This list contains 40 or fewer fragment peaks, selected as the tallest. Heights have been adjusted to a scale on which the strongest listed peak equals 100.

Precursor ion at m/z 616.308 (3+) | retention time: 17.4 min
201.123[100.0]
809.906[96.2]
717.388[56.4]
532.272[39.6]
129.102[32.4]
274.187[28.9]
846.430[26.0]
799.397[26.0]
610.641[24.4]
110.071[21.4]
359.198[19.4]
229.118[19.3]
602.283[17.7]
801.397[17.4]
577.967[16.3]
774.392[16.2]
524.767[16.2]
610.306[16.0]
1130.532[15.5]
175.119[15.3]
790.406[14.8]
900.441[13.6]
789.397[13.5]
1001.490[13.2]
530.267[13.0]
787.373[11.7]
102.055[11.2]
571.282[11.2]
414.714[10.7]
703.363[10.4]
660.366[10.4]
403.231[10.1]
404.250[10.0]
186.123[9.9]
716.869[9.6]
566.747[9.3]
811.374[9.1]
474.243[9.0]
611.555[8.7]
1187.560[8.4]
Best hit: DIADRLDTTEGKEEVR
Estimated probability: 99%
Intensity explained: 81%; Backbone bonds with an ion: 14 of 15; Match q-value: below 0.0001; Source protein: von Willebrand factor type A (Amuc_1777, B2UMN9); Position in protein: 287-302; Species: Akkermansia muciniphila; Neutral mass: 1845.902 Da; Order not shown by the fragments: L6-D7
Fragment matches: 102.055 = Imm-E, 175.119 = y1, 186.123 = internal-GK, 201.123 = a2, 229.118 = b2, 274.187 = y2, 359.198 = y6^2, 403.231 = y3, 414.714 = y7-H2O^2, 474.243 = y8^2, 524.767 = y9^2, 532.272 = y4, 571.282 = b5, 577.967 = y15^3, 610.306 = parent-H2O^3, 610.641 = parent-H2O^3 13C, 660.366 = y5, 716.869 = y12^2, 717.388 = y6, 774.392 = y13^2, 787.373 = b14^2, 799.397 = b7, 801.397 = y14-NH3^2, 809.906 = y14^2, 846.430 = y7, 900.441 = b8, 1001.490 = b9, 1130.532 = b10, 1187.560 = b11

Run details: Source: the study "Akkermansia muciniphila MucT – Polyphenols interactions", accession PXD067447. Organism(s): Akkermansia muciniphila ATCC BAA-835. Conditions of this sample: strain: MucT (ATCC BAA-835); material: cells; medium: basal medium; treatment: vehicle control; time: 12 h. The digestion used trypsin. Run on Orbitrap Exploris 480, fragmented with HCD.